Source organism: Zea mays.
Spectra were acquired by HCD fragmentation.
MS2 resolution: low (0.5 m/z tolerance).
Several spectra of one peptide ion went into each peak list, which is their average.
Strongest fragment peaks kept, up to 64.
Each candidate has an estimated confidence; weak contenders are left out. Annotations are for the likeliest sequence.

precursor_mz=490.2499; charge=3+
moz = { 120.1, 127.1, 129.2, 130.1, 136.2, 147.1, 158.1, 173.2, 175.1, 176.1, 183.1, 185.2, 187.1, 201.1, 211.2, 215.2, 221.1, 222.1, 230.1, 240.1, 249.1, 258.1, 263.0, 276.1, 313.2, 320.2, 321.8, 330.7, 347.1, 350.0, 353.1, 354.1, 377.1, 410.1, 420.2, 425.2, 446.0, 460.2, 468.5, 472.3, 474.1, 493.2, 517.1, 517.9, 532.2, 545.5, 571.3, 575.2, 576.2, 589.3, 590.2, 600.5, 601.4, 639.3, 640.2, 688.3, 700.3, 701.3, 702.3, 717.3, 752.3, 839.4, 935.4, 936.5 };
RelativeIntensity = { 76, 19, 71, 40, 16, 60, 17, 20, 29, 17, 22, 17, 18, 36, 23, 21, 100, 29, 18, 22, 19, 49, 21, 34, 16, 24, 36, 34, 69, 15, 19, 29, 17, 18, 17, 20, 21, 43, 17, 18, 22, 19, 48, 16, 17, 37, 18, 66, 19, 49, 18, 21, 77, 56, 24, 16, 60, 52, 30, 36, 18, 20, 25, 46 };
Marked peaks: 120.1 [Imm-F], 147.1 [y1], 230.1 [b2], 276.1 [y2], 320.2 [b5(2+)], 347.1 [y3], 377.1 [b3 or b6(2+)], 460.2 [y4], 474.1 [b4-H2O], 589.3 [y5], 590.2 [y5 isotope], 639.3 [b5], 640.2 [b5 isotope], 717.3 [y6], 752.3 [b6]
Peptide call: KTFDM(ox)IQEIAEK
Assignment confidence: secure, 99%
Chemical formula: C64H105N15O22S
Calculated mass: 1467.7279 Da
Matched intensity: 28%
Bond coverage: 8 of 11